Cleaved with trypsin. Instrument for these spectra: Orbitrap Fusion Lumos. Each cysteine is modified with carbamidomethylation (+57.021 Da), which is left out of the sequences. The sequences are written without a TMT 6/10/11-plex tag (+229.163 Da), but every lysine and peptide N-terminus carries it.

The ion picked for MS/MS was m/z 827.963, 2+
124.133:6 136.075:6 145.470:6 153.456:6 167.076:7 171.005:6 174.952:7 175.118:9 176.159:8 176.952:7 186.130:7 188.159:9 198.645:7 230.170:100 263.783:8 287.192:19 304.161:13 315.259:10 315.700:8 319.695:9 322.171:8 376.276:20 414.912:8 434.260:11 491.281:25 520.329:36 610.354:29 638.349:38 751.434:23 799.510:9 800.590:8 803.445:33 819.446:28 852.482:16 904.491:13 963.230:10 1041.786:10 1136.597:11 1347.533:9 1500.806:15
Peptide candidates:
#1 GFGFITPADGSK, 99%
Calculated mass: 1653.9132 Da
Matched intensity: 63%
Precursor neutral mass: 1653.911 Da
Identified fragments:
376.276 y1
520.329 y3
803.445 y6
904.491 y7
287.192 b1
434.260 b2
491.281 b3
638.349 b4
751.434 b5
852.482 b6
610.354 a4
819.446 parent-NH3++
230.170 cleaved tag